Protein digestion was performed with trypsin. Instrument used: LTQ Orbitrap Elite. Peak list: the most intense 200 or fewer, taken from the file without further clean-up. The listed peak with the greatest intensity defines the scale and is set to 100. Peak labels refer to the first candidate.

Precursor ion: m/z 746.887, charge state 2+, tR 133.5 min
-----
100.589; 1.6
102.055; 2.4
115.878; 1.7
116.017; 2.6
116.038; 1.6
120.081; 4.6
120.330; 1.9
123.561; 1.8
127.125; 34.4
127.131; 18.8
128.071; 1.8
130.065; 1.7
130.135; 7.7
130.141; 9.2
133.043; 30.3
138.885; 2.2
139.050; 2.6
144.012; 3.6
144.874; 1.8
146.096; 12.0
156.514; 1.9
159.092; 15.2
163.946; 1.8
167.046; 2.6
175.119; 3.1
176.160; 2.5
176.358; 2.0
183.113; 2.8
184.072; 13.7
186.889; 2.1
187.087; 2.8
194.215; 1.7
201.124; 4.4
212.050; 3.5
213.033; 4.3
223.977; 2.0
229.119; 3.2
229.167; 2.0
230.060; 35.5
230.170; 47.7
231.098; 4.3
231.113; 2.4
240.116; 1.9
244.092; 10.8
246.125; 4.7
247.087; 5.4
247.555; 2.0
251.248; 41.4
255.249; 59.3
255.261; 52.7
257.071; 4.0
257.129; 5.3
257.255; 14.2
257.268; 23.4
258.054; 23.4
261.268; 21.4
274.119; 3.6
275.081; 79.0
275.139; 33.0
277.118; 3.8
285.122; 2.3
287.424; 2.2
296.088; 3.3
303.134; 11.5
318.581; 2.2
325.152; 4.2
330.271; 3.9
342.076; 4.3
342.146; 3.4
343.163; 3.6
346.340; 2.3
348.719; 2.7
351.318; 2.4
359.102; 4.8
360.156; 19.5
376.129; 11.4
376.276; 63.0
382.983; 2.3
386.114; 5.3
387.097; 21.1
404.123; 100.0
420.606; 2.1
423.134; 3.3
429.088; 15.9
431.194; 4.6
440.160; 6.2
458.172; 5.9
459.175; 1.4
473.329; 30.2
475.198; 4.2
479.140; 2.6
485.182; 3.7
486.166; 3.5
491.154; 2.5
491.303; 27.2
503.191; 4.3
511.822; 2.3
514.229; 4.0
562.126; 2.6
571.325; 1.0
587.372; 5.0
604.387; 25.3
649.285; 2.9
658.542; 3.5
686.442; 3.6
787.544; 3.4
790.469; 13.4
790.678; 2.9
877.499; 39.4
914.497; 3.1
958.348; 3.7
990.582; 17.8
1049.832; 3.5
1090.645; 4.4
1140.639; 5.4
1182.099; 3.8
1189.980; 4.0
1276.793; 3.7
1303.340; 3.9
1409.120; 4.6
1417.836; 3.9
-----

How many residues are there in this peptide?
The peptide has 10 residues.

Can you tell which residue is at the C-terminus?
Lysine, K.

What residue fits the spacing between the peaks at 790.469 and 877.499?
The gap comes to 87.030. The residue that fits is serine (S), residue mass 87.032.

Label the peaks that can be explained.
376.276 is y1; 491.303 is y2; 604.387 is y3; 790.469 is y4; 877.499 is y5; 990.582 is y6; 275.081 is b2; 404.123 is b3; 503.191 is b4; 257.071 is b2-H2O; 258.054 is b2-NH3; 386.114 is b3-H2O; 387.097 is b3-NH3; 485.182 is b4-H2O; 486.166 is b4-NH3; 133.043 is a1; 247.087 is a2; 376.129 is a3; 475.198 is a4; 183.113 is IS-H2O internal; 201.124 is IS internal; 229.119 is EV internal; 244.092 is NE internal; 246.125 is SW-CO internal; 274.119 is SW internal; 325.152 is NEV-H2O internal; 343.163 is NEV internal; 102.055 is imm E; 159.092 is imm W; 230.170 is whole tag; 127.125 is tag reporter; 127.131 is tag reporter; 130.135 is tag reporter; 130.141 is tag reporter

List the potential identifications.
C[Carbamidomethyl]NEVISWLDK[TMT6plex]
Confidence: high
Other possibilities: nothing close

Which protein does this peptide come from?
Heat shock protein 8 (A0A3Q2C716), residues 574 to 583 (shared; other genes: 2).

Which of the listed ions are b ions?
b2, b3 and b4.

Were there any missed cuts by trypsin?
Zero.

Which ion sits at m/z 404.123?
The peak at m/z 404.123 is b3: the first 3 residues (CNE), charge 1+.